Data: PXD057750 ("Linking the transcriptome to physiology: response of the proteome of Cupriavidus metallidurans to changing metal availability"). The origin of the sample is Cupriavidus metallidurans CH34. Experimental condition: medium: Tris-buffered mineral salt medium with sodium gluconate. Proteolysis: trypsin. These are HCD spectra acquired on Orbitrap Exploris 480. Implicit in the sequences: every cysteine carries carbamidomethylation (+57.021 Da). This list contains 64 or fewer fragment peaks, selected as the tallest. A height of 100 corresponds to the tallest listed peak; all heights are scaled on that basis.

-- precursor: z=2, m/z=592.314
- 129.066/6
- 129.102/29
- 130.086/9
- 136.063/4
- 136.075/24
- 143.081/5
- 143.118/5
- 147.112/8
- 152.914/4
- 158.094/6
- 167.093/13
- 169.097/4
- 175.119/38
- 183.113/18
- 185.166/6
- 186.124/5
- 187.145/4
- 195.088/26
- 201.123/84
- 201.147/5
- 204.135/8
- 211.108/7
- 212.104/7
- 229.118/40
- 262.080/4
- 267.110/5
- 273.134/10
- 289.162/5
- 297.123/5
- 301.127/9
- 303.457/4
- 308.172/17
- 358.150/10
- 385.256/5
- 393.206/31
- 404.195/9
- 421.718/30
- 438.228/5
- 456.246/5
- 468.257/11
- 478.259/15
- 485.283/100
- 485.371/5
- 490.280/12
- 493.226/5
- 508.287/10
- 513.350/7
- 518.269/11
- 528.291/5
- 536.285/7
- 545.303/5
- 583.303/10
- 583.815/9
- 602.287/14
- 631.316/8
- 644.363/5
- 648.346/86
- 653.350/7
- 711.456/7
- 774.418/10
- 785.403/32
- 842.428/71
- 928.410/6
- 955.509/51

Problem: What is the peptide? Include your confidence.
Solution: EVLGHYPNVR
Probability correct: 99%

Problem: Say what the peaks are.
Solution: 175.119 -> y(1) +R, 485.283 -> y(4) +PNV, 648.346 -> y(5) +Y, 785.403 -> y(6) +H, 393.206 -> y(6)(2+), 842.428 -> y(7) +G, 421.718 -> y(7)(2+), 955.509 -> y(8) +L, 478.259 -> y(8)(2+), 229.118 -> b(2) +EV, 536.285 -> b(5) +LGH, 158.094 -> y(1)-NH3, 468.257 -> y(4)-NH3, 631.316 -> y(5)-NH3, 211.108 -> b(2)-H2O, 518.269 -> b(5)-H2O, 201.123 -> a(2), 508.287 -> a(5), 167.093 -> internal GH-CO, 195.088 -> internal GH, 212.104 -> internal PN, 273.134 -> internal HY-CO, 301.127 -> internal HY, 308.172 -> internal LGH, 358.150 -> internal GHY, 136.075 -> Y immonium

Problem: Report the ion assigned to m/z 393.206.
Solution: The peak at m/z 393.206 belongs to y(6)(2+), i.e. the last 6 residues (HYPNVR), charge 2+.

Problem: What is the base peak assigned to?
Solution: m/z 485.283 is labelled y(4), which refers to the last 4 residues (PNVR), charge 1+.

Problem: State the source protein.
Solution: Phosphopantetheine adenylyltransferase (coaD, Q1LRQ5), residues 56 to 65.